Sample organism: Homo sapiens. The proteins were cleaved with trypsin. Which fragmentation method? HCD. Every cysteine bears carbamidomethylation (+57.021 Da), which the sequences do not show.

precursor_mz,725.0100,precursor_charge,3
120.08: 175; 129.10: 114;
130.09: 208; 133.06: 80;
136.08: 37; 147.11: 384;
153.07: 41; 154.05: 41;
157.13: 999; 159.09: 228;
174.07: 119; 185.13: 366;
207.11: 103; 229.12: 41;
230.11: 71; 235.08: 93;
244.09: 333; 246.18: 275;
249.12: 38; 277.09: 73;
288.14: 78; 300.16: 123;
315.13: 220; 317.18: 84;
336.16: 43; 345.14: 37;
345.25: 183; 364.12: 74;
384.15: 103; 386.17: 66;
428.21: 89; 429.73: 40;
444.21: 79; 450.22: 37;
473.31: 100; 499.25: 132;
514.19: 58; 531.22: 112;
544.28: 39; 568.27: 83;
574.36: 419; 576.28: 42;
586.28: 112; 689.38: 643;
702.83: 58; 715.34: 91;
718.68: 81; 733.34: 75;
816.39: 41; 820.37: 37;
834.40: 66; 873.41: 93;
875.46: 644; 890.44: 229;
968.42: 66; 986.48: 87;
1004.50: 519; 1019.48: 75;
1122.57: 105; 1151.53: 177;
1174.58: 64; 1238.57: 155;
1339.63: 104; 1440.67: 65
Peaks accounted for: y1 at 147.11, y2 at 246.18, y3 at 345.25, y4 at 473.31, y5 at 574.36, y6 at 689.38, y7 at 875.46, y8 at 1004.50, y9 at 1151.53, y9(2+) at 576.28, y10 at 1238.57, y11 at 1339.63, y12 at 1440.67, y15(2+) at 873.41, b2 at 185.13, b3 at 300.16, b4 at 428.21, b5 at 499.25, b6 at 586.28, b8 at 834.40, y1-18 at 129.10, y1-17 at 130.09, y7-17(2+) at 429.73, y8-18 at 986.48, y9-64(2+) at 544.28, b6-18 at 568.27, b7-18 at 715.34, b8-18 at 816.39, a2 at 157.13, ID internal at 229.12, TQ internal at 230.11, SM[Oxidation] internal at 235.08, DQ internal at 244.09, FT internal at 249.12, M[Oxidation]E internal at 277.09, DQA internal at 315.13, SFT internal at 336.16, DTQ internal at 345.14, SM[Oxidation]E internal at 364.12, DTQV internal at 444.21, WDTQ internal at 531.22, immonium F at 120.08, immonium W at 159.09
Peptide: AIDQASFTTSM[Oxidation]EWDTQVVK
Confidence: 99%
Monoisotopic mass: 2172.0045 Da; Precursor mass error: +1.7 ppm; Matched intensity: 83%; Protein: Protein Mis18-beta (OIP5, O43482); Residues: 27-45; Taxon: Homo sapiens; Stretches of unproven order: A1-I2